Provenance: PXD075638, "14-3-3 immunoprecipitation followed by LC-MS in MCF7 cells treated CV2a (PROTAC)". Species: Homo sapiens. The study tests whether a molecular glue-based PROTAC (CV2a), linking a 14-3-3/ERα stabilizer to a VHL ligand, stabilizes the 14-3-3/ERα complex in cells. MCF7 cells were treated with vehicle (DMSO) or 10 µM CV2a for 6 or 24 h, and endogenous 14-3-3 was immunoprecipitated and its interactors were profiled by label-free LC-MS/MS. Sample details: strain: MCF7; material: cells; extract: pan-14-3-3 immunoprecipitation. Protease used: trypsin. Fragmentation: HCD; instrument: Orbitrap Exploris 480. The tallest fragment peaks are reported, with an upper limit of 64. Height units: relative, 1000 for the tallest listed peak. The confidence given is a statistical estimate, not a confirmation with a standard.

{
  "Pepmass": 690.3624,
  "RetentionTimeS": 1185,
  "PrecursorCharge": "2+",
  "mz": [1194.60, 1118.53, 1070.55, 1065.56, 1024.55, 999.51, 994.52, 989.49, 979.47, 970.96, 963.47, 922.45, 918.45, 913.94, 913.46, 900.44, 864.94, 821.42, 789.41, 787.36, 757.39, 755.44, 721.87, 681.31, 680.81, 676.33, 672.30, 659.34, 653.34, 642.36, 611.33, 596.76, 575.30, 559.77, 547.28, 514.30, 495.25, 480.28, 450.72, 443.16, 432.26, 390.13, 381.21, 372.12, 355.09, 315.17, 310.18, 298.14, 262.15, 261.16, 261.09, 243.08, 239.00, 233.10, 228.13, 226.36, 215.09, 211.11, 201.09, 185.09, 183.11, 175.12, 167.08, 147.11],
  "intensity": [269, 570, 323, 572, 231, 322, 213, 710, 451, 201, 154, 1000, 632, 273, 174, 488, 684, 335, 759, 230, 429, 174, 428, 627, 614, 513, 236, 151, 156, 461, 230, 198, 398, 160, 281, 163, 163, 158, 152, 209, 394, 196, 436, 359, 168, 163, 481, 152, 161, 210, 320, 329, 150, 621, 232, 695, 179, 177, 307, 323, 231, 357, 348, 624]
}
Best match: K[+57.0215]EAAENSLVAYK
Chance of being right: 85%
Other possibilities: n/a
Elemental formula: C60H98N16O21 | Calculated monoisotopic mass: 1378.7092 Da | Error: +0.7 ppm | Intensity explained: 21% | Residues the ladder does not order: A4-S7
Identified fragments: 147.11 (y1), 1065.56 (y10), 900.44 (b8), 310.18 (y2), 381.21 (y3), 1070.55 (b10), 999.51 (b9), 1194.60 (y11), 787.36 (b7), 994.52 (y9), 315.17 (b2), 480.28 (y4), 450.72 (b8 2+), 298.14 (b2-NH3)